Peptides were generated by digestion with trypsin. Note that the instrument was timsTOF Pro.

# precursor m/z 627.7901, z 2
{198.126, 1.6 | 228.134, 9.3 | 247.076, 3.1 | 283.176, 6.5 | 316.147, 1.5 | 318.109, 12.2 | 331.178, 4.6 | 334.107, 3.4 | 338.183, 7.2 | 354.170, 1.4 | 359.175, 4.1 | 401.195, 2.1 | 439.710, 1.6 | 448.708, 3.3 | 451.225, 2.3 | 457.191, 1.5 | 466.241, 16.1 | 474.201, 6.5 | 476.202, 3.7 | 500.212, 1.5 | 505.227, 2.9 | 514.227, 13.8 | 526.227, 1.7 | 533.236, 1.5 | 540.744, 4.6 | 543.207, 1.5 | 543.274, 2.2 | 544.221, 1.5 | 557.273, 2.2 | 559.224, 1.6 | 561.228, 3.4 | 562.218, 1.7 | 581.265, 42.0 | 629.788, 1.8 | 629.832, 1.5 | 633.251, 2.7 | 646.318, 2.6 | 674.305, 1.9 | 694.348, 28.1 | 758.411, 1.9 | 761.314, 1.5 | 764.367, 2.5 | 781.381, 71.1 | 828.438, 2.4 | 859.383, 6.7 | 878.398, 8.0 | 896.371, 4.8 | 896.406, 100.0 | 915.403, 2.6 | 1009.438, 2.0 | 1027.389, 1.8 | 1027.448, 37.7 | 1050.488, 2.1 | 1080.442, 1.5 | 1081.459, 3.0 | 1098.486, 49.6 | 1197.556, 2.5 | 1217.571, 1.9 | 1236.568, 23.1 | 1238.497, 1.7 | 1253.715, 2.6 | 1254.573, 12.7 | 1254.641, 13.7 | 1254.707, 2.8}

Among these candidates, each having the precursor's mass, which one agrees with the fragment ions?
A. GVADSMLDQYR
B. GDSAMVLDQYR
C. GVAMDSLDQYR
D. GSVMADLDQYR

C.

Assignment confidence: 0.99
Fragment matches: 228.134: b3; 247.076: MD internal; 316.147: DSL internal; 318.109: AMD internal; 331.178: a4; 334.107: MDS internal; 338.183: y2; 359.175: b4; 439.710: y7-H2O++; 448.708: y7++; 466.241: y3; 474.201: b5; 505.227: y8-H2O++; 514.227: y8++; 533.236: a6; 540.744: y9-H2O++; 561.228: b6; 581.265: y4; 694.348: y5; 781.381: y6; 878.398: y7-H2O; 896.406: y7; 1009.438: y8-H2O; 1027.448: y8; 1081.459: y9-NH3; 1098.486: y9; 1197.556: y10; 1254.573: precursor